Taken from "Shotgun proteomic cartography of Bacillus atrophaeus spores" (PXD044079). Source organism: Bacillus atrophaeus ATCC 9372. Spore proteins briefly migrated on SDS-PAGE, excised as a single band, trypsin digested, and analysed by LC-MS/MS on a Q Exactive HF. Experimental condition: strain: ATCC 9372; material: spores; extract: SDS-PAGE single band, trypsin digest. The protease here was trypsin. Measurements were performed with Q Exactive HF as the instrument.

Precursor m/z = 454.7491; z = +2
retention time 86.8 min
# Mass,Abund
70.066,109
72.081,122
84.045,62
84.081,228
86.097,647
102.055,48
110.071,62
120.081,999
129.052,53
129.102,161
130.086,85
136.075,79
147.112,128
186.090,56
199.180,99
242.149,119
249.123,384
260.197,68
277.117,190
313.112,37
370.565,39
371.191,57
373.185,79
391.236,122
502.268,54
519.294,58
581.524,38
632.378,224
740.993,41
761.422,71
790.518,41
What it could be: {"FEIQMLK": "99%"}
Elemental formula: C42H69N9O11S
Theoretical neutral mass: 907.4837 Da
Cleavages seen: 6 of 6
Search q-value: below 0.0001
Species: Bacillus atrophaeus
Measured neutral mass: 907.484 Da
Residues the ladder does not order: none
Annotated peaks:
y1 +K: 147.112
y2 +L: 260.197
y3 +M: 391.236
y4 +Q: 519.294
y5 +I: 632.378
y6 +E: 761.422
b2 +FE: 277.117
y1-H2O: 129.102
y1-NH3: 130.086
y4-NH3: 502.268
a2: 249.123
int. IQ: 242.149
int. EIQ: 371.191
E-H2O immonium: 84.045
K-NH3 immonium: 84.081
L/I immonium: 86.097
E immonium: 102.055
F immonium: 120.081